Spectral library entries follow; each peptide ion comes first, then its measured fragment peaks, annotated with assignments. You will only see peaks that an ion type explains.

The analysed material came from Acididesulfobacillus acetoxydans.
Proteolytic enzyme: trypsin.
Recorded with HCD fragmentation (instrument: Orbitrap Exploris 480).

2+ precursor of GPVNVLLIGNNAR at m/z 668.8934
127.087 14 a2
155.082 33 b2
175.120 10 y1
214.120 5 int(VN)
226.157 7 a3
254.151 10 b3
311.175 7 int(PVN)
351.169 7 b4-NH3
368.194 12 b4
439.269 12 a5
450.237 21 b5-NH3
467.265 14 b5
474.245 6 y4
531.266 57 y5
563.323 11 b6-NH3
580.349 8 b6
644.350 49 y6
693.434 8 b7
757.437 70 y7
870.520 100 y8
969.589 22 y9
1083.632 45 y10
1182.705 12 y11
How sure: 0.99

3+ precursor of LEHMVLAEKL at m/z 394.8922
102.056 17 imm(E)
104.053 35 imm(M)
110.072 56 imm(H)
215.141 12 a2
243.172 11 y2-NH3
260.198 67 y2
371.228 11 y3-H2O
380.139 12 int(EHM-H2O)
380.194 100 b3
389.241 22 y3
398.151 22 int(EHM)
460.279 63 y4
483.239 14 a4
511.235 60 b4
573.360 35 y5
582.307 10 a5
610.303 52 b5
803.479 15 y7
How sure: 0.99

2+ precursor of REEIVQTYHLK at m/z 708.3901
110.072 68 imm(H)
129.103 7 y1-H2O
130.087 2 y1-NH3
136.077 14 imm(Y)
147.113 7 y1
223.158 2 int(HL-CO)
242.187 3 y2-H2O
251.151 10 int(HL)
260.199 19 y2
378.207 3 b6++
397.258 19 y3
415.197 3 b3
419.726 9 b7-H2O++
420.220 2 b7-NH3++
428.733 7 b7++
501.259 8 b8-H2O++
528.279 4 b4
560.324 5 y4
570.283 4 b9-NH3++
578.794 100 b9++
621.337 8 y10-H2O++
626.826 3 b10-NH3++
627.349 8 b5
635.336 35 b10++
644.349 18 y5-NH3
661.373 4 y5
699.385 17 prec-H2O++
699.880 28 prec-NH3++
755.411 12 b6
789.433 3 y6
828.467 3 a7
838.449 8 b7-H2O
856.458 19 b7
991.526 19 a8
1002.505 4 b8-NH3
1019.522 83 b8
1128.586 5 a9
1156.576 23 b9
1259.675 2 y10
1260.668 2 y10 13C
1269.659 3 b10
How sure: 0.99